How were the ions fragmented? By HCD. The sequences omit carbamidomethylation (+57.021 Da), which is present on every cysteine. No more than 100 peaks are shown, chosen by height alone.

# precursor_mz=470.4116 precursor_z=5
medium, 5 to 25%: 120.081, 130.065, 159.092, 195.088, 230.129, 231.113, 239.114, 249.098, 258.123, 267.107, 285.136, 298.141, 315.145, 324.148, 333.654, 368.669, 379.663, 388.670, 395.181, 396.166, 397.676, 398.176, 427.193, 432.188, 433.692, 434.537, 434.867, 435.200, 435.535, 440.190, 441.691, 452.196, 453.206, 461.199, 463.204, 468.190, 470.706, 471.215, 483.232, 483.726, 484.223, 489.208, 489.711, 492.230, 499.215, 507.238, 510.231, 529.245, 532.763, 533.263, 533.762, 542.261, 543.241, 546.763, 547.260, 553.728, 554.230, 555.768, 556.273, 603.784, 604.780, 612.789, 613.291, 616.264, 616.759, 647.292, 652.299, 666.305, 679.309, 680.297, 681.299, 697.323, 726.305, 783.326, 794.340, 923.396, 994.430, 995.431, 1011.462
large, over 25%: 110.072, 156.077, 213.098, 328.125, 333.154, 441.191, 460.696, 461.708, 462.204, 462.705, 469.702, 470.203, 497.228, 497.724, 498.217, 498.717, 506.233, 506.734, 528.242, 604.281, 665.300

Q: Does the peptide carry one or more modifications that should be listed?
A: No, nothing to report.

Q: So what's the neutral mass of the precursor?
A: Neutral mass = 5 × (m/z − 1.00728) = 2347.022 Da.

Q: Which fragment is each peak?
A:
Imm-H 110.072
Imm-F 120.081
y1 156.077
Imm-W 159.092
y2-H2O 195.088
y2 213.098
int HT 239.114
int EH-H2O 249.098
b2-H2O 258.123
int EH 267.107
int FH 285.136
int WGA 315.145
y6-H2O++ 324.148
y3 328.125
y6++ 333.154
y6++ M+1 333.654
y7-H2O++ 388.670
b3-H2O 395.181
b3-NH3 396.166
y7++ 397.676
y7++ M+1 398.176
y4 427.193
y8-H2O++ 432.188
b6-NH3++ 433.692
y8++ 441.191
y8++ M+1 441.691
int HTVD 453.206
y9-H2O++ 460.696
y9-H2O++ M+1 461.199
b7-H2O++ 461.708
b7-NH3++ 462.204
b7-NH3++ M+1 462.705
b7-NH3++ M+2 463.204
int FHW 471.215
b8-H2O++ 497.228
b8-NH3++ 497.724
y10++ 498.217
y10++ M+1 498.717
y10++ M+2 499.215
b8++ 506.233
b8++ M+1 506.734
b8++ M+2 507.238
y5-H2O 510.231
y5 528.242
y5 M+1 529.245
b4-NH3 543.241
b9-H2O++ 546.763
b9-NH3++ 547.260
y11-H2O++ 553.728
y11-H2O++ M+1 554.230
b9++ 555.768
b9++ M+1 556.273
b10-H2O++ 603.784
b10-NH3++ 604.281
b10-NH3++ M+1 604.780
b10++ 612.789
b10++ M+1 613.291
y6-H2O 647.292
y6 665.300
y6 M+1 666.305
b5-H2O 679.309
b5-NH3 680.297
b5-NH3 M+1 681.299
b5 697.323
y7 794.340
b7-NH3 923.396
b8-NH3 994.430
b8-NH3 M+1 995.431
b8 1011.462

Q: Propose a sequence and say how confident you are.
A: QFHFHWGAVNEGGSEHTVDGH (confidence 99%)

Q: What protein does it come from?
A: Carbonic anhydrase 5A, mitochondrial (CA5A, P35218), residues 128 to 148.